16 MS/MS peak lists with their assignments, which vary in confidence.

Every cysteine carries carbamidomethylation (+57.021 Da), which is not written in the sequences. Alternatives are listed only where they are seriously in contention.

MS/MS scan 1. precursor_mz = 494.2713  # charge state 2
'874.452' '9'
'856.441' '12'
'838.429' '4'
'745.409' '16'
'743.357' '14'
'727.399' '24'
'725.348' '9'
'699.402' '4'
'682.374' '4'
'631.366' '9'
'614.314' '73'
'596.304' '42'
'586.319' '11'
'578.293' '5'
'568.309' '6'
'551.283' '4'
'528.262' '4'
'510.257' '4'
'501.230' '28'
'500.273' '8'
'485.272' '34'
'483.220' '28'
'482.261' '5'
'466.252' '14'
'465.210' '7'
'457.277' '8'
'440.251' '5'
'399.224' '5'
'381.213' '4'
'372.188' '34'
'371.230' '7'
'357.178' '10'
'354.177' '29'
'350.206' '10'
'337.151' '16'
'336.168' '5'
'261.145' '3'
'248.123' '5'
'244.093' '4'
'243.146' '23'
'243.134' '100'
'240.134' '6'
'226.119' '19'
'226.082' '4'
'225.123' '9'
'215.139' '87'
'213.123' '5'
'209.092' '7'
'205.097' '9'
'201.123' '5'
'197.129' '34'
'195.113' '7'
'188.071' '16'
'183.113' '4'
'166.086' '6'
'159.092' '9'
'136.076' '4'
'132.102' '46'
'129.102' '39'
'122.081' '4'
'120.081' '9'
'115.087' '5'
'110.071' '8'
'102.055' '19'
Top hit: LENKEIEL
Conf.: probable, 90%
Also possible: IENKEELL (unlikely, 5%)
The fragments do not clearly separate these candidates.
Identified fragments, assuming the first: b2 at 243.134 | a2 at 215.139 | b5 at 614.314 | y1 at 132.102 | b5-H2O at 596.304 | b4 at 485.272 | int. ENK at 372.188 | int. ENK-H2O at 354.177 | int. ENKE at 501.230 | b6 at 727.399 | int. NK at 243.146 | immonium E at 102.055 | y6 at 745.409 | b7 at 856.441 | a5 at 586.319 | b3 at 357.178 | b2-H2O at 225.123 | y5 at 631.366 | y7 at 874.452 | a4 at 457.277 | int. KEIE at 500.273 | int. KEI at 371.230 | int. EN at 244.093 | b7-H2O at 838.429 | int. EN-H2O at 226.082 | a6 at 699.402 | y2 at 261.145

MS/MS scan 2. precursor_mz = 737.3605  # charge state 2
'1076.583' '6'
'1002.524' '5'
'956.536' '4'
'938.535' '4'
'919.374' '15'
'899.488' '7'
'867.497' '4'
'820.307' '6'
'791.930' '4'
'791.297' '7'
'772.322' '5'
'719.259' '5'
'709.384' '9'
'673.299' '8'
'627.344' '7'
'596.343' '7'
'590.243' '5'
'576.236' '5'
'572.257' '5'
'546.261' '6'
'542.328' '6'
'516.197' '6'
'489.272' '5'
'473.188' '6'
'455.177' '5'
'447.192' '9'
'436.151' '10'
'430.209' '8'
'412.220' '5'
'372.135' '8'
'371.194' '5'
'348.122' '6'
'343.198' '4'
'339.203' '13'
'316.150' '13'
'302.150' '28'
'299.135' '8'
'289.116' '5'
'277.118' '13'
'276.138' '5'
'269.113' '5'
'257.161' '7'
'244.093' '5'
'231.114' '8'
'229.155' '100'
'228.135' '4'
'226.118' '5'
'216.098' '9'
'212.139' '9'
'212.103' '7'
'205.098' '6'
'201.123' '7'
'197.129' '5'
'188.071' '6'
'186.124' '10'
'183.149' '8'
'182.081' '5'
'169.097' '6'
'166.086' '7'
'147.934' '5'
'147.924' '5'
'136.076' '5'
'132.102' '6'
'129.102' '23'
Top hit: VTDMVEEDVVQPL
Conf.: confident, 99%
Identified fragments: y2 at 229.155 | b8 at 919.374 | b3 at 316.150 | y3-H2O at 339.203 | b4 at 447.192 | b2 at 201.123 | b5 at 546.261 | y1 at 132.102 | int. VEED at 473.188 | int. TDM at 348.122

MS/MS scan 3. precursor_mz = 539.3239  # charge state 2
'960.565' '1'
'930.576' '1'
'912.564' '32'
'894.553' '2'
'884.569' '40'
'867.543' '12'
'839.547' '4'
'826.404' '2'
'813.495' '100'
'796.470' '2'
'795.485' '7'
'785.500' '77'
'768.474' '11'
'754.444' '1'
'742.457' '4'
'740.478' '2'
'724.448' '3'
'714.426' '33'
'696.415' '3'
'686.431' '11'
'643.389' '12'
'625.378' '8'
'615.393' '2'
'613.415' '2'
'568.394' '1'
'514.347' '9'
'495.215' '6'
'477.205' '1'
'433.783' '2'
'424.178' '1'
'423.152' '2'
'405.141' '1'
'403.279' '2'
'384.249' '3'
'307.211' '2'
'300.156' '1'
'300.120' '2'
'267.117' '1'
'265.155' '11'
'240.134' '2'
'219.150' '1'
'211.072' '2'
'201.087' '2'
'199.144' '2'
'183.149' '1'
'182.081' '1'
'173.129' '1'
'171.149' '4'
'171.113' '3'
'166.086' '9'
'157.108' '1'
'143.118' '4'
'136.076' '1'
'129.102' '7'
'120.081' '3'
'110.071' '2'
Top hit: RKTKEAVVF
Conf.: probable, 95%
Identified fragments: b7 at 813.495 | a7 at 785.500 | a8 at 884.569 | b6 at 714.426 | b8 at 912.564 | b5 at 643.389 | a6 at 686.431 | y2 at 265.155 | b4 at 514.347 | y1 at 166.086 | b5-H2O at 625.378 | b7-H2O at 795.485 | int. VV-CO at 171.149 | int. AV-CO at 143.118 | b6-H2O at 696.415 | immonium F at 120.081 | int. AV at 171.113 | int. VV at 199.144 | b7-NH3 at 796.470 | a5 at 615.393 | b8-H2O at 894.553 | int. EA at 201.087 | int. EAV at 300.156

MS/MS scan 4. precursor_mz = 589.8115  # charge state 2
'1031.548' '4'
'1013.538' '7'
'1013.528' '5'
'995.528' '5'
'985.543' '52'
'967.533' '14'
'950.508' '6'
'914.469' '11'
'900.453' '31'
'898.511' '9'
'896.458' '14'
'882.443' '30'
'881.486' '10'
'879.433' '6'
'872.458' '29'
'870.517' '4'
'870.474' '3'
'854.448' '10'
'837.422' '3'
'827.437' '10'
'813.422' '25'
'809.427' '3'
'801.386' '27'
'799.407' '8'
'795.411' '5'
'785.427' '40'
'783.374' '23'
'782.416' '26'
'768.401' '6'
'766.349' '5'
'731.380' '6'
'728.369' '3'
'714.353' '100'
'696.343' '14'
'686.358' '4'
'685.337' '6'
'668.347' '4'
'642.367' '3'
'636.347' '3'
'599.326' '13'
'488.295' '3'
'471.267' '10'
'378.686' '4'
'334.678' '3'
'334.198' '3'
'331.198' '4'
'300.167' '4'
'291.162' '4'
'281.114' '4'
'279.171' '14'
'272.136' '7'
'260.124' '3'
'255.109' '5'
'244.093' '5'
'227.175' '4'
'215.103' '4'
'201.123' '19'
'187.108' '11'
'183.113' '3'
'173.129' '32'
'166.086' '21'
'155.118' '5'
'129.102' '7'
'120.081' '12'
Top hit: DRAKQDVSLF
Conf.: confident, 99%
Identified fragments: b6 at 714.353 | a9 at 985.543 | a7 at 785.427 | b8 at 900.453 | b8-H2O at 882.443 | a8 at 872.458 | b7 at 813.422 | y1 at 166.086 | y2 at 279.171 | b6-H2O at 696.343 | b5 at 599.326 | immonium F at 120.081 | b4 at 471.267 | b9 at 1013.538 | b2 at 272.136 | b7-H2O at 795.411 | b2-NH3 at 255.109 | b9-H2O at 995.528 | a6 at 686.358 | b5-H2O^2 at 291.162 | b5^2 at 300.167

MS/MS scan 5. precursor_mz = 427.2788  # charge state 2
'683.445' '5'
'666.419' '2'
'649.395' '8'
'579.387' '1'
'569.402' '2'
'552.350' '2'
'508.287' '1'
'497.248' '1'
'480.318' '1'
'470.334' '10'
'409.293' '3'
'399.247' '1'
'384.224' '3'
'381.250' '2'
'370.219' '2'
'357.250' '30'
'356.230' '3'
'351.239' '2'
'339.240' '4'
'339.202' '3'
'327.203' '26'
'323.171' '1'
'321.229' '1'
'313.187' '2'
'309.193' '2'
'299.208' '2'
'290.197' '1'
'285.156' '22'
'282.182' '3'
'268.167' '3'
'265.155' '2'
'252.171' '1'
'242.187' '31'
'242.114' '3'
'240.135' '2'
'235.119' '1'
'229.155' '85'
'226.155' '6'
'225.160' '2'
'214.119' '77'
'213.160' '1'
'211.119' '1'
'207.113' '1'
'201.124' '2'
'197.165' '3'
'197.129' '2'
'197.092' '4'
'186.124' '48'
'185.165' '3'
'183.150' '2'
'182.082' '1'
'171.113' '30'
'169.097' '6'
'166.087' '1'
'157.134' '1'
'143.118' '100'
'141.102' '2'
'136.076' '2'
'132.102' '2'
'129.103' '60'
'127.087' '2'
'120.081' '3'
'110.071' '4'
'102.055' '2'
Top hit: AVNVIKPL
Conf.: confident, 98%
Identified fragments: a2 at 143.118 | y2 at 229.155 | int. VN at 214.119 | int. VN-CO at 186.124 | int. IK at 242.187 | b2 at 171.113 | y3 at 357.250 | int. NVI at 327.203 | b3 at 285.156 | y4 at 470.334 | int. KP at 226.155 | y6 at 683.445 | y3-H2O at 339.240 | a4 at 356.230 | int. VI-CO at 185.165 | b4 at 384.224 | y6-NH3 at 666.419 | y1 at 132.102 | y5 at 569.402 | int. VNV at 313.187 | int. VI at 213.160

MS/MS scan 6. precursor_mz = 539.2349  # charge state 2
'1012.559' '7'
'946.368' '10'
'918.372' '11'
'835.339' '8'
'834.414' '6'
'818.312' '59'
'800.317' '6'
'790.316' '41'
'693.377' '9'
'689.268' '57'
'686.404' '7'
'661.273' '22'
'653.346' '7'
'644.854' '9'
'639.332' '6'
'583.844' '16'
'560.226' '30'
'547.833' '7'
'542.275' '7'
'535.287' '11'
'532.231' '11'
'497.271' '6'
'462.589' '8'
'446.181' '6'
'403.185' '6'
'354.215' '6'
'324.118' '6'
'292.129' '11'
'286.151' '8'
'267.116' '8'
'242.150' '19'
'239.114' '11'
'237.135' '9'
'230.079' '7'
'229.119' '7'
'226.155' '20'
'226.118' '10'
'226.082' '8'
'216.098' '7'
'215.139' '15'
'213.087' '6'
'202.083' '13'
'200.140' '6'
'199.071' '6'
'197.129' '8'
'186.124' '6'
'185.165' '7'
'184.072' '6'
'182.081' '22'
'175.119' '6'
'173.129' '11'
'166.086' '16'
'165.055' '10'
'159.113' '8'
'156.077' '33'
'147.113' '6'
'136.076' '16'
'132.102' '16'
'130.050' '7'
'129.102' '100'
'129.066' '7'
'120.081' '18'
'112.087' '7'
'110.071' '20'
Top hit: RECNEEQL
Conf.: probable, 90%
Identified fragments: b6 at 818.312 | b5 at 689.268 | a6 at 790.316 | b4 at 560.226 | a5 at 661.273 | y2-H2O at 242.150 | y1 at 132.102 | a4 at 532.231 | a7 at 918.372 | b7 at 946.368 | b2 at 286.151 | immonium R-NH3 at 112.087 | b3 at 446.181

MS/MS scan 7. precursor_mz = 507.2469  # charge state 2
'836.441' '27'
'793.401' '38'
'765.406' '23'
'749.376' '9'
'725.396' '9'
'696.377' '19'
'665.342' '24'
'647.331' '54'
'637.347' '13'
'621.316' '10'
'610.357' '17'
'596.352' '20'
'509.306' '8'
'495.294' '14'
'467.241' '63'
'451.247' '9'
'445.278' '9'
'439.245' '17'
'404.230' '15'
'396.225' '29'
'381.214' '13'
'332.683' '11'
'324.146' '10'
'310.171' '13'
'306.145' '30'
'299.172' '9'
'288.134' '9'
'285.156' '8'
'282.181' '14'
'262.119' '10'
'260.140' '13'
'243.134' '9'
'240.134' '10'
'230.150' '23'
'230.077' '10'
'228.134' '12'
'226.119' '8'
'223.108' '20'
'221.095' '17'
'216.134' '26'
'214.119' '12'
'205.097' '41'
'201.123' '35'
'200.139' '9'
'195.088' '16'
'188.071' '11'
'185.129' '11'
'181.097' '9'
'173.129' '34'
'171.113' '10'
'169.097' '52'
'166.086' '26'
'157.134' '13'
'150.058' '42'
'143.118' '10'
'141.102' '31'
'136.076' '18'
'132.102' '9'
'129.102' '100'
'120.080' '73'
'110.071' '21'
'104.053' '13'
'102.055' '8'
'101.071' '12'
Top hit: none found

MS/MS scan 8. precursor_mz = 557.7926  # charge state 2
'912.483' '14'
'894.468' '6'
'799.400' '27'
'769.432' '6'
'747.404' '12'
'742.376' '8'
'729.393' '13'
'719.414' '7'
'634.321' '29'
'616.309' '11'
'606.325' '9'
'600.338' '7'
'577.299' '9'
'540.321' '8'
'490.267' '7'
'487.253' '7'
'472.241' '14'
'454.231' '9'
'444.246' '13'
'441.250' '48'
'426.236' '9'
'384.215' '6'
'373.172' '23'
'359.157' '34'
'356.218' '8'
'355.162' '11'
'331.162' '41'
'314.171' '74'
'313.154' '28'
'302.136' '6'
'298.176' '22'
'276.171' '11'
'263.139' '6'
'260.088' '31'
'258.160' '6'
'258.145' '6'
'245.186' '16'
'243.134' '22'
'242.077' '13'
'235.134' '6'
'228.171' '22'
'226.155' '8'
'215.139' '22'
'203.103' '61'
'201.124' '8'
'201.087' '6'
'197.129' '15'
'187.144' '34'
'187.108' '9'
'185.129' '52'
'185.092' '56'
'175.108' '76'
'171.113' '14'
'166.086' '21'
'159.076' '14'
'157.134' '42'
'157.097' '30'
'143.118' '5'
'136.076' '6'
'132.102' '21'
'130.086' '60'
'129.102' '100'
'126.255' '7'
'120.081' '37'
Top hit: TTLGSDVKFF
Conf.: confident, 99%
Identified fragments: a2 at 175.108 | b2 at 203.103 | b2-H2O at 185.092 | y3 at 441.250 | immonium F at 120.081 | int. GSDV at 359.157 | int. GSD at 260.088 | y2 at 313.154 | y7 at 799.400 | int. LGSD at 373.172 | b3-H2O at 298.176 | y1 at 166.086 | y8 at 912.483 | int. GSD-H2O at 242.077 | y4 at 540.321 | y6 at 742.376 | int. DVKF at 490.267 | int. LGS at 258.145 | y8-H2O at 894.468 | int. SDV at 302.136

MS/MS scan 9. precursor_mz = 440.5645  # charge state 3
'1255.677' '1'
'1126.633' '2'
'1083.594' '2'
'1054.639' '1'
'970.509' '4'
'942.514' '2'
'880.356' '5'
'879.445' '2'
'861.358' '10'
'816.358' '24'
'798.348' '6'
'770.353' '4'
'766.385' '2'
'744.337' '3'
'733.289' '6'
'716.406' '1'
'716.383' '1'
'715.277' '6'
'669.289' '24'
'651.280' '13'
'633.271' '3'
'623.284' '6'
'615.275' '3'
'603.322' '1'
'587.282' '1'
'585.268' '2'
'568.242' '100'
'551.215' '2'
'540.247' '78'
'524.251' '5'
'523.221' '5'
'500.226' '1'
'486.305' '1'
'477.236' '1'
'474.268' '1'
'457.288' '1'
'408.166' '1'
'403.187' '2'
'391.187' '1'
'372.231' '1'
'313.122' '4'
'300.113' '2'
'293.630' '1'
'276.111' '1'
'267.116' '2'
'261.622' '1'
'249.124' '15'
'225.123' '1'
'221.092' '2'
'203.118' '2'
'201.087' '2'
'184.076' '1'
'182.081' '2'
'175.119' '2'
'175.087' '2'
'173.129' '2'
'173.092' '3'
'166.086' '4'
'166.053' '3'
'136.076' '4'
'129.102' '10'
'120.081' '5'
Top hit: unknown

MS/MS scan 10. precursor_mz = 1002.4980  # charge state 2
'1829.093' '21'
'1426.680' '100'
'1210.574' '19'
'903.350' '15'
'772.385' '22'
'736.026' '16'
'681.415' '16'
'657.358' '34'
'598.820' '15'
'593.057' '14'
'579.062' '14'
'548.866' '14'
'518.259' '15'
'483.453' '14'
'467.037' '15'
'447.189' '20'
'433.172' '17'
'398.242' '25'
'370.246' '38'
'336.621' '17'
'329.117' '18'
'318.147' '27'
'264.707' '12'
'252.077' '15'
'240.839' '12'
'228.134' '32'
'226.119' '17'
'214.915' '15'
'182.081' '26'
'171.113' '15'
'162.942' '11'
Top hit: no peptide assigned

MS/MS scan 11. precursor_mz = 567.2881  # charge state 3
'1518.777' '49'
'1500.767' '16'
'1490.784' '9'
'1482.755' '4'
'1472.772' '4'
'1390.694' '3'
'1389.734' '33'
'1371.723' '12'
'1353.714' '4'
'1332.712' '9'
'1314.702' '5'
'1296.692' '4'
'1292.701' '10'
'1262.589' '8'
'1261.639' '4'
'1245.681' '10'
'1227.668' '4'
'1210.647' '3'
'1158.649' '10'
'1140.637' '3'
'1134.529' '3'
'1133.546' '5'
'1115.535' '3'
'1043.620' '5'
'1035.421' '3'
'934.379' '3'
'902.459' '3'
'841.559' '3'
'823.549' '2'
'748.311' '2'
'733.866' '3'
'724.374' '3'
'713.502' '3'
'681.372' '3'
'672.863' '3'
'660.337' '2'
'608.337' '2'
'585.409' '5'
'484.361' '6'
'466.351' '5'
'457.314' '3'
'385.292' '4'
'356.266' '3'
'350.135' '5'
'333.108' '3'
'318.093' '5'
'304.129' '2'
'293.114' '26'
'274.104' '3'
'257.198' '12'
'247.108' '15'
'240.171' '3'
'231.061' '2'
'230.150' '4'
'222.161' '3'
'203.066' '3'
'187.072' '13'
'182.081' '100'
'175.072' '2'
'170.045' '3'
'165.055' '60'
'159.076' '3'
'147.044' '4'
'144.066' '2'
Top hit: KKKVTKQSDDSSGEY
Conf.: confident, 99%
Identified fragments: y1 at 182.081 | b14 at 1518.777 | b13 at 1389.734 | y2-H2O at 293.114 | b14-H2O at 1500.767 | int. GE at 187.072 | b13-H2O at 1371.723 | b2 at 257.198 | b10 at 1158.649 | b11 at 1245.681 | b12 at 1332.712 | a14 at 1490.784 | b4 at 484.361 | b4-H2O at 466.351 | b5 at 585.409 | int. SDD at 318.093 | b9 at 1043.620 | b12-H2O at 1314.702 | y3-H2O at 350.135 | b11-H2O at 1227.668 | int. TK at 230.150 | b3 at 385.292 | b2-NH3 at 240.171 | int. SGE at 274.104 | int. GE-CO at 159.076 | b10-H2O at 1140.637 | b6 at 713.502 | int. KKV at 356.266 | b7 at 841.559 | int. SD at 203.066 | int. KKVT at 457.314 | b7-H2O at 823.549 | int. DD at 231.061 | int. SS at 175.072

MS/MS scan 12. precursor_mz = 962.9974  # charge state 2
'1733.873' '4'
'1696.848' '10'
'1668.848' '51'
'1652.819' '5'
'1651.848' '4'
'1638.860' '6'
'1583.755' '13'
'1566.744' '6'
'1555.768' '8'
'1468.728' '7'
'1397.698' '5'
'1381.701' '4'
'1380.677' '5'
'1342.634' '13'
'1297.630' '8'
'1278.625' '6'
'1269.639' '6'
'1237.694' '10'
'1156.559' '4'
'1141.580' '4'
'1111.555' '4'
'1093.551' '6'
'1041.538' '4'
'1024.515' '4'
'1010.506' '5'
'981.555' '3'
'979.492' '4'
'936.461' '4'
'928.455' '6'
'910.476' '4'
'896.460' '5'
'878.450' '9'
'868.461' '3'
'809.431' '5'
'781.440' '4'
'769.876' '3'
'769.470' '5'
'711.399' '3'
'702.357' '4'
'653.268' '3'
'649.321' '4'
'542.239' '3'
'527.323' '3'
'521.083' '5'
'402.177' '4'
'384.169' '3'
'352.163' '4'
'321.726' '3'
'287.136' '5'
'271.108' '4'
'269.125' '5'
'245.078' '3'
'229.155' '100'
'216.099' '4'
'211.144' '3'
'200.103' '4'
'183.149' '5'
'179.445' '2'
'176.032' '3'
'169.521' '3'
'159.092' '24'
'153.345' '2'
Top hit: no confident match

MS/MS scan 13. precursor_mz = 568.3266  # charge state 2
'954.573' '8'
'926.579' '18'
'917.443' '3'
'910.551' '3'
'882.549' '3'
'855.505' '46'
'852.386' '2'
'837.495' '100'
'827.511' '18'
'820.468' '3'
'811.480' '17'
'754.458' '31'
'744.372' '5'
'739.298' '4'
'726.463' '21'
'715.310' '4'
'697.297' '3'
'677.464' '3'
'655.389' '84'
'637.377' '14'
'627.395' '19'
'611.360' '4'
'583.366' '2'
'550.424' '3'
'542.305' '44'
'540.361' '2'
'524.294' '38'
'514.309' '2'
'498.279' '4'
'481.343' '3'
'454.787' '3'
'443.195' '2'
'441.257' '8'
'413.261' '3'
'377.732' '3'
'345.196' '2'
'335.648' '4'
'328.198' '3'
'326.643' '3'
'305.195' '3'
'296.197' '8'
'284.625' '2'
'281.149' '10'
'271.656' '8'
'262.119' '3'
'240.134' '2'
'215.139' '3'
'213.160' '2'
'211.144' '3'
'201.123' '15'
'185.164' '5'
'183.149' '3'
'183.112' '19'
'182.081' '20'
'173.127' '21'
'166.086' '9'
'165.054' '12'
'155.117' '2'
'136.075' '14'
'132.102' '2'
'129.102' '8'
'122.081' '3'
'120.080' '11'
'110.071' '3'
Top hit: RANVTIVTVY
Conf.: confident, 98%
Identified fragments: b8-H2O at 837.495 | b6 at 655.389 | b8 at 855.505 | b5 at 542.305 | b5-H2O at 524.294 | b7 at 754.458 | a7 at 726.463 | int. VT-CO at 173.127 | y1 at 182.081 | a6 at 627.395 | int. VT-H2O at 183.112 | a9 at 926.579 | a8 at 827.511 | int. VT at 201.123 | b6-H2O at 637.377 | immonium Y at 136.075 | y2 at 281.149 | b9 at 954.573 | b4 at 441.257 | b5^2 at 271.656 | int. IV-CO at 185.164 | int. TI at 215.139 | a4 at 413.261 | b7^2 at 377.732 | b6^2 at 328.198 | int. IV at 213.160 | a5 at 514.309

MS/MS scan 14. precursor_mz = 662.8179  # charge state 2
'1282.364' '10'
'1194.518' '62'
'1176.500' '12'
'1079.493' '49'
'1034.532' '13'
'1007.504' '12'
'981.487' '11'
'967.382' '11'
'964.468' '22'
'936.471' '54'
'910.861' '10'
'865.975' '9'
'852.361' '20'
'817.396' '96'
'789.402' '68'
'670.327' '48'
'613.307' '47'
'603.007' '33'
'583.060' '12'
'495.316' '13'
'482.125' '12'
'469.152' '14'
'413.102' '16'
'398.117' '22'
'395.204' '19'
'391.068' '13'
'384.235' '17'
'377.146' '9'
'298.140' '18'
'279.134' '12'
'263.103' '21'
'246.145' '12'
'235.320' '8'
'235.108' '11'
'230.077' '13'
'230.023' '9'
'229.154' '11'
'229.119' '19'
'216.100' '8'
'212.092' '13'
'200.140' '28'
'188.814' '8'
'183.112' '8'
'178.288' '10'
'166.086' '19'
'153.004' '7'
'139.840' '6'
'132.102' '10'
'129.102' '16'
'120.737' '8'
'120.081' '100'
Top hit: NIRNDGFFDNL
Conf.: confident, 99%
Identified fragments: immonium F at 120.081 | b7 at 817.396 | a7 at 789.402 | a8 at 936.471 | b9 at 1079.493 | b6 at 670.327 | b5 at 613.307 | a2 at 200.140 | b8 at 964.468 | int. FD at 263.103 | y2-NH3 at 229.119 | b3 at 384.235 | int. ND at 230.077 | b10-NH3 at 1176.500 | y2 at 246.145 | int. FD-CO at 235.108 | y1 at 132.102 | int. FDN at 377.146

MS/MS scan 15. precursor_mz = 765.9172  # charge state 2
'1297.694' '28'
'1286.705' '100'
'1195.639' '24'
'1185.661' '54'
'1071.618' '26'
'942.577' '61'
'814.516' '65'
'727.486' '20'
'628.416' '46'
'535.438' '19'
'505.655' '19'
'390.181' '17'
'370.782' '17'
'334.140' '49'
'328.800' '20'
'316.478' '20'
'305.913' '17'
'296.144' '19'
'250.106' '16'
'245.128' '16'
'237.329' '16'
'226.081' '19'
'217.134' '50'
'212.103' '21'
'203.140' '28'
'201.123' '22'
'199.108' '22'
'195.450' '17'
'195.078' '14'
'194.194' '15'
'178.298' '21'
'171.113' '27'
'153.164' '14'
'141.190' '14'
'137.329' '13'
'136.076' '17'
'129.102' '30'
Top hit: FPTNEQSVRIGVAL
Conf.: confident, 99%
Identified fragments: y12 at 1286.705 | y8 at 814.516 | y9 at 942.577 | y11 at 1185.661 | a2 at 217.134 | y6 at 628.416 | y2 at 203.140 | int. IG at 171.113 | y10 at 1071.618 | int. PT at 199.108 | y7 at 727.486 | b2 at 245.128

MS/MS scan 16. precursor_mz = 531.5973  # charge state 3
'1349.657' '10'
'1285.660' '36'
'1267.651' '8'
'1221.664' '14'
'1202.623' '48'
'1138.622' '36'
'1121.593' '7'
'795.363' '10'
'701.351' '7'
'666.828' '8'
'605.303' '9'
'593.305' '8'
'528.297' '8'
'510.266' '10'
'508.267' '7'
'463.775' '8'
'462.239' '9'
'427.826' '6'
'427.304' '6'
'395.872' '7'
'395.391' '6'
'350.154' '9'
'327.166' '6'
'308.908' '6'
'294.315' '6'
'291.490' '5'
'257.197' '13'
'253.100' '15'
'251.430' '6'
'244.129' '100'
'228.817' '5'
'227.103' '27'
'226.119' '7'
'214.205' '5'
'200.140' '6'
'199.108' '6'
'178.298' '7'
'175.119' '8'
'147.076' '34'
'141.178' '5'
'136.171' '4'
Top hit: not identified

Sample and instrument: The sample derives from Caenorhabditis elegans. Digest: chymotrypsin.